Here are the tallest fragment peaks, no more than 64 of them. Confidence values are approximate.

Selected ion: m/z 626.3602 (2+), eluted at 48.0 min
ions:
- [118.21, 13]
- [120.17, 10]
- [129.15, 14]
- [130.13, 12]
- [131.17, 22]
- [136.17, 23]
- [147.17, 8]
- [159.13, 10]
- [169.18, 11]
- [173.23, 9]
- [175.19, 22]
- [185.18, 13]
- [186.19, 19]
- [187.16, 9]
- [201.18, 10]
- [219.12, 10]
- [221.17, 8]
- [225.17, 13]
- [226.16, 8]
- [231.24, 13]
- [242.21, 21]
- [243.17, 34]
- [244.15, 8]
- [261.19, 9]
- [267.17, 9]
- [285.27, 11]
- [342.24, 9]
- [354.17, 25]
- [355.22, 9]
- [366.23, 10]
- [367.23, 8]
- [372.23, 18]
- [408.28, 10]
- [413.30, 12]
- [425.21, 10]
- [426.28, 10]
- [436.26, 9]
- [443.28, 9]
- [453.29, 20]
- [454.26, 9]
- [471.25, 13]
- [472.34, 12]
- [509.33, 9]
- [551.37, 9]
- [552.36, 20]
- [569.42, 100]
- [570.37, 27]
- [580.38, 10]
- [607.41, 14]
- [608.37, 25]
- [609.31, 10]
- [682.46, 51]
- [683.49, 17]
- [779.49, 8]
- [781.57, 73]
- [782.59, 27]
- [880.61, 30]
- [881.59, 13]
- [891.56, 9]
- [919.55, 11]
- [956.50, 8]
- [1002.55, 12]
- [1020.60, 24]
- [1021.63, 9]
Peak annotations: 159.13 [a2]; 169.18 [b2-H2O]; 175.19 [y1]; 187.16 [b2]; 354.17 [b4-H2O]; 372.23 [b4]; 443.28 [a5]; 453.29 [b5-H2O]; 471.25 [b5]; 472.34 [y4]; 551.37 [y5-H2O]; 552.36 [b6-H2O or y5-NH3]; 569.42 [y5]; 682.46 [y6]; 781.57 [y7]; 782.59 [y7 isotope]; 880.61 [y8]; 881.59 [y8 isotope]
Ranked matches: {"EGGQVVLPPLSR": "almost certain"}
Molecular formula: C55H94N16O17; Precursor error: +6.0 ppm; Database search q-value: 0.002; Protein: Uncharacterized protein (Tb11.01.1170, Q383Y9); Protein positions: 440-451; Taxon: Trypanosoma brucei; Neutral mass: 1250.706 Da

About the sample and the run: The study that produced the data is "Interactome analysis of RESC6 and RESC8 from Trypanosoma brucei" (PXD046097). Derived from Trypanosoma brucei. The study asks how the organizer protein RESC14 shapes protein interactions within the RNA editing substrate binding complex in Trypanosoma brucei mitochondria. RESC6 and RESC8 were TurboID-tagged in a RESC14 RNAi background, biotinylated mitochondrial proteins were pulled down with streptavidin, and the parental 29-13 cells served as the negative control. Experimental condition: strain: procyclic form 29-13; material: mitochondrial extract; extract: streptavidin pulldown of biotinylated proteins; genotype: RESC8-TurboID, RESC14 RNAi. Peptides were produced with trypsin as the protease. Fragmentation by HCD; spectra measured on Orbitrap Fusion Lumos. MS2 resolution: low (0.5 m/z tolerance).